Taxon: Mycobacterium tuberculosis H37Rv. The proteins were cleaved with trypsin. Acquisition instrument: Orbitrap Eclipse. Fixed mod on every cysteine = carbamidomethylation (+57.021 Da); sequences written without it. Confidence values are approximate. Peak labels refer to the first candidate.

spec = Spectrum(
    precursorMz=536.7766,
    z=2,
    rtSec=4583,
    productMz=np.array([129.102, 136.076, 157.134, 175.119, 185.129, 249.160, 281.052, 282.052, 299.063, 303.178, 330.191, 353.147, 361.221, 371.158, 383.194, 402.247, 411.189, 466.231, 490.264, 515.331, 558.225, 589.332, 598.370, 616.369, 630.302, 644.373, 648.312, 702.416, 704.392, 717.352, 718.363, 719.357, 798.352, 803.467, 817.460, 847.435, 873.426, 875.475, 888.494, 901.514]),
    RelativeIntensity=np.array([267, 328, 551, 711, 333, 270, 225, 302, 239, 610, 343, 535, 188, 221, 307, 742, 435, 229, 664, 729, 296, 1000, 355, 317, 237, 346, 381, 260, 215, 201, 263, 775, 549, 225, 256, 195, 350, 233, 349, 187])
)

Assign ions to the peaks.
y1 175.119; y3 303.178; y4 402.247; y5 515.331; b4 411.189; b5 558.225; y6-CH4SO 598.370; a4 383.194

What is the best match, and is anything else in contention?
[-17.0265]-QADLM[+15.9949]IVAGR [99%]

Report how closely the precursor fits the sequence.
The calculated m/z equals 536.7764; accordingly, the error equals +0.3 ppm.

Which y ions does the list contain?
y1, y3, y4 and y5.